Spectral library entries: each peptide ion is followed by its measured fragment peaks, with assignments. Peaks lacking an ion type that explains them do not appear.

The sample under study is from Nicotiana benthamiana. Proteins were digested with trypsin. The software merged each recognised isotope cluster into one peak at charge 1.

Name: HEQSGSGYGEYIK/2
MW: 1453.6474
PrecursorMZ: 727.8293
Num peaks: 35
102.0554 5 imm(E)
110.0716 100 imm(H)
129.1024 22 y1-H2O
130.0864 18 y1-NH3
136.0757 57 imm(Y)
147.1128 43 y1
187.0712 7 internal-GE
239.1137 23 a2
249.0981 20 b2-H2O
260.1967 17 y2
267.1086 84 b2
350.1343 3 internal-YGE
377.1564 25 b3-H2O
395.1671 9 b3
423.2598 15 y3
482.1996 4 b4
609.3240 12 y5
683.2737 5 b7
718.8259 4 precursor-H2O(2+)
829.4092 8 y7
846.3377 14 b8
903.3594 7 b9
916.4415 5 y8
973.4626 12 y9
1032.4016 41 b10
1060.4948 32 y10
1167.4685 5 a11
1170.5443 6 y11-H2O
1171.5272 30 y11-NH3
1188.5542 35 y11
1195.4648 30 b11
1299.5869 4 y12-H2O
1308.5479 11 b12
1317.5955 28 y12
1454.6542 80 precursor
Conf.: almost certain

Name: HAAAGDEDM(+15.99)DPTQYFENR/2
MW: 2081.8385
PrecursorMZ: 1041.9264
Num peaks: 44
110.0716 33 imm(H)
175.1188 7 y1
181.1082 24 a2
209.1032 72 b2
262.1296 24 b3-H2O
272.1347 3 y2-NH3
280.1400 22 b3
289.1615 13 y2
351.1773 17 b4
408.1989 4 b5
418.2037 8 y3
523.2258 14 b6
565.2726 15 y4
652.2689 6 b7
728.3358 15 y5
749.2844 2 b8-H2O
767.2950 15 b8
856.3943 6 y6
914.3300 2 b9
965.3600 19 b10-CH4SO
1011.3468 3 b10-H2O
1029.3566 26 b10
1037.4716 4 y8-NH3
1054.4948 100 y8
1169.5228 8 y9
1252.5574 7 y10-CH4SO
1316.5557 8 y10
1355.5156 2 b13
1367.5856 5 y11-CH4SO
1431.5842 4 y11
1454.5808 2 b14-CH4SO
1496.6300 5 y12-CH4SO
1518.5792 2 b14
1560.6179 3 y12
1561.6320 4 y12 M+1
1611.6547 3 y13-CH4SO
1668.6764 6 y14-CH4SO
1732.6761 8 y14
1739.7126 7 y15-CH4SO
1803.7125 8 y15
1810.7507 15 y16-CH4SO
1874.7445 17 y16
1945.7845 3 y17
2082.8445 82 precursor
Conf.: almost certain

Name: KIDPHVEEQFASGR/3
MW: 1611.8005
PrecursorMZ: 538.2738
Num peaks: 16
101.0713 28 imm(Q)
110.0715 93 imm(H)
112.0872 16 imm(R-NH3)
120.0809 72 imm(F)
158.0923 18 y1-NH3
175.1188 100 y1
319.1726 13 y3
357.2127 24 b3
390.2090 35 y4
591.3244 21 b5
665.3369 23 y6
794.3778 22 y7
923.4214 51 y8
1022.4893 44 y9
1159.5483 21 y10
1256.6011 32 y11
Conf.: almost certain

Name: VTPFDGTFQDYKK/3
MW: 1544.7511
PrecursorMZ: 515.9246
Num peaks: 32
101.0713 7 imm(Q)
120.0809 100 imm(F)
129.1023 59 y1-H2O
130.0862 14 y1-NH3
136.0756 12 imm(Y)
147.1127 24 y1
173.1284 86 a2
201.1232 49 b2
217.1333 60 internal-PF-CO
235.1073 3 internal-FD-CO
244.0925 5 internal-QD
245.1283 14 internal-PF
263.1020 6 internal-FD
275.2074 9 y2
276.1340 4 internal-FQ
292.1651 10 internal-YK
360.1551 24 internal-PFD
391.1606 5 internal-FQD
417.1763 7 internal-PFDG
438.2707 21 y3
518.2240 11 internal-PFDGT
553.2975 19 y4
664.3298 14 y5-NH3
681.3563 15 y5
828.4246 16 y6
929.4713 6 y7
986.4928 27 y8
1083.5070 4 y9-H2O
1101.5201 50 y9
1230.5792 4 y10-H2O
1248.5890 39 y10
1345.6412 22 y11
Conf.: almost certain